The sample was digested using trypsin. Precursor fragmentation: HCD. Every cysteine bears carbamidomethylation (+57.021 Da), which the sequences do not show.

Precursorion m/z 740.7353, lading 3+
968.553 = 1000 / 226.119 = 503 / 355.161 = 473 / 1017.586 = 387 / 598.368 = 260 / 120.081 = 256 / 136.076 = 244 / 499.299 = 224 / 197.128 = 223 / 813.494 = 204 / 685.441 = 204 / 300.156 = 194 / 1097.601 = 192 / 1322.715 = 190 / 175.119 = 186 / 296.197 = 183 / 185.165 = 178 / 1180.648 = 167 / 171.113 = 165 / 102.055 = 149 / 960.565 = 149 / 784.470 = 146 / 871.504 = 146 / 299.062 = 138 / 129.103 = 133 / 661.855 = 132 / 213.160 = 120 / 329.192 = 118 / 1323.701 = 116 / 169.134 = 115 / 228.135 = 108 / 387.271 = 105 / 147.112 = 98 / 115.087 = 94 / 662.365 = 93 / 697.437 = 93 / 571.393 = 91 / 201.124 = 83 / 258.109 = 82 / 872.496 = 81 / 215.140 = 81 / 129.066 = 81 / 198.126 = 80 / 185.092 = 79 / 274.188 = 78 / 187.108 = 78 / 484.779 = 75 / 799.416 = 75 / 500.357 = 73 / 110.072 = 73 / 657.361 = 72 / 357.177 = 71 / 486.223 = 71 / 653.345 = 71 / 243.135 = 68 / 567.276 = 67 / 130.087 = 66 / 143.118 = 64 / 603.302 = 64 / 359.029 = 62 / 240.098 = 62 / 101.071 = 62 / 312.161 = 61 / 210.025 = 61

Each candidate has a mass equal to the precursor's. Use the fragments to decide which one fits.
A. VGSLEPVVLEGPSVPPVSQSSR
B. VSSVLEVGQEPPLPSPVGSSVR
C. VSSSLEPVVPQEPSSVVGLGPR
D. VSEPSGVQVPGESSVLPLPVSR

VSSSLEPVVPQEPSSVVGLGPR, option C. Matched fragment ions of the b and y series: 1 for A, 3 for B, 15 for C and 2 for D.

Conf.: firm, 99%
Peak identities:
m/z 101.071: immonium Q
m/z 102.055: immonium E
m/z 175.119: y1
m/z 187.108: b2
m/z 228.135: GLG internal
m/z 296.197: PVV internal
m/z 312.161: y3-NH3
m/z 329.192: y3
m/z 355.161: PQE internal
m/z 484.779: y10^2
m/z 499.299: y5
m/z 598.368: y6
m/z 603.302: b6
m/z 653.345: y13-NH3^2
m/z 661.855: y13^2
m/z 697.437: y7
m/z 784.470: y8
m/z 799.416: b8
m/z 871.504: y9
m/z 968.553: y10
m/z 1097.601: y11
m/z 1322.715: y13